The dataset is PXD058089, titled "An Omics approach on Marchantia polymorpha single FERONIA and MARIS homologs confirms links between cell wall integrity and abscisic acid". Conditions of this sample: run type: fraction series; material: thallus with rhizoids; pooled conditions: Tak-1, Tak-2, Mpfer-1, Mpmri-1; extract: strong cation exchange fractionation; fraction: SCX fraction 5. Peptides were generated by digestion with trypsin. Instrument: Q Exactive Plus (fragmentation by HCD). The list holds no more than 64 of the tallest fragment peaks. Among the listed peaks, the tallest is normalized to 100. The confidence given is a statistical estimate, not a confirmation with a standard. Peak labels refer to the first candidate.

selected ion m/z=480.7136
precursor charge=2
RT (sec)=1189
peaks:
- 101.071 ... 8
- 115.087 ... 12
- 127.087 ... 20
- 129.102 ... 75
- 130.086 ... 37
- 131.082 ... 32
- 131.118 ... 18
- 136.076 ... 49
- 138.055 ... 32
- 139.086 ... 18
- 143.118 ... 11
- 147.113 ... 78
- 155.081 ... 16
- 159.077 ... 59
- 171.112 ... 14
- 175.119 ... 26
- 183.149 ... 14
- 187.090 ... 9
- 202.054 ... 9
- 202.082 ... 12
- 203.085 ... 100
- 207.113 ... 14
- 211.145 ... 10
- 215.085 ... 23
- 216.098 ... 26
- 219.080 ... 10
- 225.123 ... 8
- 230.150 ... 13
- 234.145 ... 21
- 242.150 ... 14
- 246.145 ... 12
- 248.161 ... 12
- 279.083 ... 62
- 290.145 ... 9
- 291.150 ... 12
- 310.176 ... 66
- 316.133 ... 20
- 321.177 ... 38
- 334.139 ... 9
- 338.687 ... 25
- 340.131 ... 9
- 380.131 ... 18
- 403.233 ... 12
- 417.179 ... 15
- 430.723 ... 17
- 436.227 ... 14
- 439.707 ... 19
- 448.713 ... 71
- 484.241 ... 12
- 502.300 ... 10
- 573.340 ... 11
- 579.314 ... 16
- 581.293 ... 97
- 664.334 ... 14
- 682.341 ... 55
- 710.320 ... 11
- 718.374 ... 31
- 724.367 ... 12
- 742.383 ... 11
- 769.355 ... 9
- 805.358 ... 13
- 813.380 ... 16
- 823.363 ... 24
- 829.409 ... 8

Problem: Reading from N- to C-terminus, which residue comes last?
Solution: K (lysine).

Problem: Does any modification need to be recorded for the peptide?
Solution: Yes. Reportable: oxidation on M1.

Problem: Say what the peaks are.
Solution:
147.113 → y1
234.145 → y2
321.177 → y3
484.241 → y4
581.293 → y5
291.150 → y5++
682.341 → y6
813.380 → y7
279.083 → b2
380.131 → b3
129.102 → y1-H2O
130.086 → y1-NH3
664.334 → y6-H2O
215.085 → b2-CH4SO
316.133 → b3-CH4SO
448.713 → prec-CH4SO++
136.076 → imm(Y)

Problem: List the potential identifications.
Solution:
1. M[+15.9949]MTPYSSK | fairly confident, 95%
2. MM[+15.9949]TPYSSK | doubtful, 5%
The site of the modification is ambiguous.